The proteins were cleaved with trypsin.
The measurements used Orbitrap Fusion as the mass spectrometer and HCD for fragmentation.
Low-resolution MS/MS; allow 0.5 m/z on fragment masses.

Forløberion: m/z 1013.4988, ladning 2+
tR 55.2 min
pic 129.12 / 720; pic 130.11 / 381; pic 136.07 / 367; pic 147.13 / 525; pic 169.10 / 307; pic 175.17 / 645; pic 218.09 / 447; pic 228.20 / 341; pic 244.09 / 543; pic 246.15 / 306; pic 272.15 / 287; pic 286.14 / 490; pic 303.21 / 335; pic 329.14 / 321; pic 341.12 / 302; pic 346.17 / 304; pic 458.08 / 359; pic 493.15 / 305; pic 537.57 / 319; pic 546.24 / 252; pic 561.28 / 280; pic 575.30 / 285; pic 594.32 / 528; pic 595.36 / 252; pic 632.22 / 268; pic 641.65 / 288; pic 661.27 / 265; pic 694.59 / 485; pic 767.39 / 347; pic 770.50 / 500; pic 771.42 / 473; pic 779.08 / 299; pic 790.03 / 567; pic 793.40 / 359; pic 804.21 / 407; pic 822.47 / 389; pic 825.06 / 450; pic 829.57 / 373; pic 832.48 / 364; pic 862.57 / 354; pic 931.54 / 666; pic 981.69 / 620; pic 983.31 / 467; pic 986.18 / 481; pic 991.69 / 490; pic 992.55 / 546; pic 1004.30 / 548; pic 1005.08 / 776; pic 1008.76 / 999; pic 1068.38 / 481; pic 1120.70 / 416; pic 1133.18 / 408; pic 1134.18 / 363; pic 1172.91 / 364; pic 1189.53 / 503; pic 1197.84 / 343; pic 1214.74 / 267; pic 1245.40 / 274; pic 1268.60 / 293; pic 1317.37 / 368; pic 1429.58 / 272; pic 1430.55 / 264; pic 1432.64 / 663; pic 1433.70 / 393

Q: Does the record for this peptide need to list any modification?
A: Nope.

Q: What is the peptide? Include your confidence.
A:
#1 RDYGVQLVEEGADTFQAK (very strong, 99%)

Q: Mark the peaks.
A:
a1 129.12
imm(Y) 136.07
y1 147.13
y2 218.09
a2 244.09
b2 272.15
y3 346.17
y4 493.15
y5 594.32
y5 13C 595.36
b7 832.48
b8 931.54
precursor-H2O²⁺ 1004.30
b10 1189.53
b13 1432.64
b13 13C 1433.70

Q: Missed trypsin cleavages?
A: Uncut after R1; total 1.

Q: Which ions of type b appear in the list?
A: b2, b7, b8, b10 and b13.

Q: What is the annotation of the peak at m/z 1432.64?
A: m/z 1432.64, ion b13, the first 13 residues (RDYGVQLVEEGAD), charge 1+.

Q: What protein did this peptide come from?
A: Large ribosomal subunit protein uL15m (Mrpl15, Q9CPR5), residues 133 to 150.